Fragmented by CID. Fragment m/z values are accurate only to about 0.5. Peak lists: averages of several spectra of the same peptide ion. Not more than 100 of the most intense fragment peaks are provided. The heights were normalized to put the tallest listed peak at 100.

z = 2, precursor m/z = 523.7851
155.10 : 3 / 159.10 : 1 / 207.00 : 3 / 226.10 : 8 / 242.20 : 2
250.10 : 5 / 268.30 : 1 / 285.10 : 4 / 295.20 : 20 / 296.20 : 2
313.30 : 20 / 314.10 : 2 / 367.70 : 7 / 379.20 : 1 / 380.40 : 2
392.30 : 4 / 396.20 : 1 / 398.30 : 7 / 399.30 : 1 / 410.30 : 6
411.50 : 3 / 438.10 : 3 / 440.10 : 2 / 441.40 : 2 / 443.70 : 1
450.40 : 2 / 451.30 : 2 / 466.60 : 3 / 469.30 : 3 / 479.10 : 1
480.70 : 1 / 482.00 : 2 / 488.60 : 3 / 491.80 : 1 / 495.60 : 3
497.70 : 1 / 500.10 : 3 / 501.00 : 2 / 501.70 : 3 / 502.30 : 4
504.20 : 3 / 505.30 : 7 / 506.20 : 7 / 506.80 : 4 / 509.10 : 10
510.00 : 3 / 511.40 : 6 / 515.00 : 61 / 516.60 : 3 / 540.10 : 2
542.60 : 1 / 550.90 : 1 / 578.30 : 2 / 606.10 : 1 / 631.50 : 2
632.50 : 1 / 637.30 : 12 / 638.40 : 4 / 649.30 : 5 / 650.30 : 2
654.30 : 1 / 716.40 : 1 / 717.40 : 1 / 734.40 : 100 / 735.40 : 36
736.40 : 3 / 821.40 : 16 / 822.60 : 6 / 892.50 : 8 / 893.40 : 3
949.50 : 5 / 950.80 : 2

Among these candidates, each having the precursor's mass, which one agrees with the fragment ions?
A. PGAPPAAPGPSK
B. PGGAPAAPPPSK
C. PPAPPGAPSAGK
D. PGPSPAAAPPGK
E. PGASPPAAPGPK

E, which is PGASPPAAPGPK. In terms of matched b and y ions, the counts are 8 for A, 6 for B, 1 for C, 9 for D and 17 for E.

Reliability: near certain
Peak labels:
* 155.10 = b2
* 226.10 = b3
* 285.10 = a4
* 295.20 = b4-H2O
* 313.30 = b4
* 367.70 = y8 2+
* 392.30 = b5-H2O
* 398.30 = y4
* 399.30 = y4 isotope
* 410.30 = b5
* 469.30 = y5
* 515.00 = p-H2O 2+
* 637.30 = y7
* 638.40 = y7 isotope
* 649.30 = b8
* 650.30 = b8 isotope
* 734.40 = y8
* 735.40 = y8 isotope
* 821.40 = y9
* 822.60 = y9 isotope
* 892.50 = y10
* 893.40 = y10 isotope
* 949.50 = y11